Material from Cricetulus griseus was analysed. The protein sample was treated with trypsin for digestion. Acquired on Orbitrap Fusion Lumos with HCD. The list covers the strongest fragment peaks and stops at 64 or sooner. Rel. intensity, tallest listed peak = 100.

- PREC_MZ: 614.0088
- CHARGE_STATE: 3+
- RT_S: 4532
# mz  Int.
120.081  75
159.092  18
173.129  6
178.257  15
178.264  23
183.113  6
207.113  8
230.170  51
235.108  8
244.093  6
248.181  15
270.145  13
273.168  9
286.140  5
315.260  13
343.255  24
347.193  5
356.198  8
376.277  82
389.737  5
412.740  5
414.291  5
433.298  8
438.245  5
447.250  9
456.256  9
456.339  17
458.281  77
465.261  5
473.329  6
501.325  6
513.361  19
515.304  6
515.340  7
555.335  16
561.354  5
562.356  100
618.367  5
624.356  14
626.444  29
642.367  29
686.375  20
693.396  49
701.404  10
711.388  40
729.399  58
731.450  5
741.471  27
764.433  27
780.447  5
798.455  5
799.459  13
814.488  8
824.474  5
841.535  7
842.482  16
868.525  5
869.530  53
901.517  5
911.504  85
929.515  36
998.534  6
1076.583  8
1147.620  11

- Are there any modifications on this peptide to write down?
  Yes, a TMT 6/10/11-plex tag on the N-terminus and a TMT 6/10/11-plex tag on K12.

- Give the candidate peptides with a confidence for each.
  1) (+229.16)-IDPSSLSFAMWK(+229.16) (0.99)

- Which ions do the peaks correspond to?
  {"120.08": "Imm-F", "159.09": "Imm-W", "207.11": "int. SF-CO", "230.17": "intact tag", "235.11": "int. SF", "273.17": "y2-NH3++", "315.26": "a1+", "343.26": "b1+", "376.28": "y1+", "456.26": "y5++", "458.28": "b2+", "555.34": "b3+", "562.36": "y2+", "624.36": "b4-H2O+", "642.37": "b4+", "693.40": "y3+", "701.40": "a5+", "711.39": "b5-H2O+", "729.40": "b5+", "764.43": "y4+", "814.49": "a6+", "824.47": "b6-H2O+", "842.48": "b6+", "901.52": "a7+", "911.50": "y5+", "929.52": "b7+", "998.53": "y6+", "1076.58": "b8+", "1147.62": "b9+"}

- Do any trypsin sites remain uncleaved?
  There are none.

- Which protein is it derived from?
  Scavenger receptor class B member 1 (SCARB1, Q60417), residues 46 to 57.

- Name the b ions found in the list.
  b1, b2, b3, b4, b5, b6, b7, b8 and b9.